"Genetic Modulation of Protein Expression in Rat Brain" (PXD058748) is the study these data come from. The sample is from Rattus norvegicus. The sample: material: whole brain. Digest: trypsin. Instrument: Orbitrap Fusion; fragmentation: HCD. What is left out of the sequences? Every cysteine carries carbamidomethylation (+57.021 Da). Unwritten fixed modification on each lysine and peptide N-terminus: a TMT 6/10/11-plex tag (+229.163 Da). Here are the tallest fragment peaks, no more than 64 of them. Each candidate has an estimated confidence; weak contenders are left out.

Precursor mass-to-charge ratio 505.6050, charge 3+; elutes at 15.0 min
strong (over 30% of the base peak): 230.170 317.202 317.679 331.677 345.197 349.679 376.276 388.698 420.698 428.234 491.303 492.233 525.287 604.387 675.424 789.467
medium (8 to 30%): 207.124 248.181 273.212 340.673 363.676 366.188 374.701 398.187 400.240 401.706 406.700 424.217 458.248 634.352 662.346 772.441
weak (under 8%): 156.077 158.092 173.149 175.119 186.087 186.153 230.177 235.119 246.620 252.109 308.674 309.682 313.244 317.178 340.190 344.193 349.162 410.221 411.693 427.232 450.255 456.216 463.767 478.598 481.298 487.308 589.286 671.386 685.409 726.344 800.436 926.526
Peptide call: DM(ox)PHNALDK (99%)
Elemental formula: C59[13C]8H109N15[15N]2O20S
Theoretical neutral mass: 1513.7965 Da
Precursor mass error: -2.2 ppm
Protein: Protein-tyrosine kinase 2-beta (Ptk2b, P70600)
Position in protein: 189-197
Species: Rattus norvegicus
Order taken from the database: none
Annotated peaks: 376.276 (y1); 491.303 (y2); 604.387 (y3); 675.424 (y4); 789.467 (y5); 926.526 (y6); 463.767 (y6^2); 345.197 (b1); 492.233 (b2); 589.286 (b3); 726.344 (b4); 363.676 (b4^2); 420.698 (b5^2); 456.216 (b6^2); 772.441 (y5-NH3); 428.234 (b2-CH4SO); 525.287 (b3-CH4SO); 662.346 (b4-CH4SO); 411.693 (b5-H2O^2); 317.202 (a1); 349.162 (int. PHN); 230.170 (cleaved tag)